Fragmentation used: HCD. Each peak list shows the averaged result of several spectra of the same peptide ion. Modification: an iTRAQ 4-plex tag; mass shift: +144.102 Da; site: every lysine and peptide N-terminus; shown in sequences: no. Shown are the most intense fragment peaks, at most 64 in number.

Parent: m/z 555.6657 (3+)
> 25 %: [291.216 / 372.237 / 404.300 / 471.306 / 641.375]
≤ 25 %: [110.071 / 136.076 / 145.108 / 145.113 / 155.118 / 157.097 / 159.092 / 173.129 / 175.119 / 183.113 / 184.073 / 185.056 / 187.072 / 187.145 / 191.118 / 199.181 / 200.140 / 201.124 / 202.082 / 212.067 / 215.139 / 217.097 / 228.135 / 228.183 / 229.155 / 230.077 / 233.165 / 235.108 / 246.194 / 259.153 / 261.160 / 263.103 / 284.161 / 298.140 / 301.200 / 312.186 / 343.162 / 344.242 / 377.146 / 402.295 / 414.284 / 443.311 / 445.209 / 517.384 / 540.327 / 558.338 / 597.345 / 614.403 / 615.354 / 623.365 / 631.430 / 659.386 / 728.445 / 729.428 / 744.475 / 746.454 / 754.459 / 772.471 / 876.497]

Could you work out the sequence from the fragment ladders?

Precursor m/z = 555.6657, charge = 3+, neutral mass = 1663.975 Da.

Beginning at water plus a proton (19.018), read the y ions from the C-terminus:
y1 291.216: +272.198 = K(+144.10)
y2 404.300: +113.084 = L/I
y3 517.384: +113.084 = L/I
y4 631.430: +114.046 = N
y5 746.454: +115.024 = D
From the end of the y ladder to the whole peptide (MH+): 918.53 = an open gap

b series, N-terminal end first, starting from the mass of a proton (1.007):
b1 259.153: +258.146 = N with the terminal +144.10
b2 372.237: +113.084 = L/I
b3 471.306: +99.069 = V
b4 558.338: +87.032 = S
b5 659.386: +101.048 = T
b6 772.471: +113.085 = L/I

From b 772.471, y 746.454 and the neutral mass: 147.06 = F

The matching sequence is NIVSTLFDNILK, which has a calculated mass of 1663.975 Da. The ladders do not distinguish L from I.

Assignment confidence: near certain, 99%
Annotated peaks: 145.108: intact tag, 187.145: internal TL-CO, 200.140: internal NI-CO, 202.082: internal DN-CO, 215.139: internal TL, 228.135: internal NI, 230.077: internal DN, 233.165: internal LF-CO, 235.108: internal FD-CO, 259.153: b1, 261.160: internal LF, 263.103: internal FD, 291.216: y1, 343.162: internal DNI, 344.242: a2, 372.237: b2, 377.146: internal FDN, 404.300: y2, 443.311: a3, 471.306: b3, 517.384: y3, 540.327: b4-H2O, 558.338: b4, 614.403: y4-NH3, 631.430: y4, 641.375: b5-H2O, 659.386: b5, 728.445: y5-H2O, 729.428: y5-NH3, 744.475: a6, 746.454: y5, 754.459: b6-H2O, 772.471: b6, 876.497: y6-NH3